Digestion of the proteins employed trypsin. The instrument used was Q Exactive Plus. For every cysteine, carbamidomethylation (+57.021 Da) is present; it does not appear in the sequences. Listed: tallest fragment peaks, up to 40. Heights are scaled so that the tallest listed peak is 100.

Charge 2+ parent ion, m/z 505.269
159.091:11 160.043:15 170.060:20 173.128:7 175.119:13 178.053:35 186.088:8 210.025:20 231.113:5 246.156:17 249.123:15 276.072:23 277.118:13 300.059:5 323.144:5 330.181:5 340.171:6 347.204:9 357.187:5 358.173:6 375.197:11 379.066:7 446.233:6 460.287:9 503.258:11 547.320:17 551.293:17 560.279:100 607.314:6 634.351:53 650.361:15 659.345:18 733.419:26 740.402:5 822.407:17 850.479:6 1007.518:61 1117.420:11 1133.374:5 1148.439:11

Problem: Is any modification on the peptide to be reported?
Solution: Negative.

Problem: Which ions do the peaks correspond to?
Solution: [(634.351, "y(6)"), (733.419, "y(7)"), (547.320, "y(5)"), (249.123, "a(2)"), (277.118, "b(2)"), (175.119, "y(1)"), (347.204, "y(3)"), (460.287, "y(4)"), (358.173, "b(3)-H2O"), (330.181, "y(3)-NH3")]

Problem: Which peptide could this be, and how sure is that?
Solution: EFVSSLATR [secure]

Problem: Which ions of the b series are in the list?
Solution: b2.

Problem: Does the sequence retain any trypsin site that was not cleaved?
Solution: None were missed.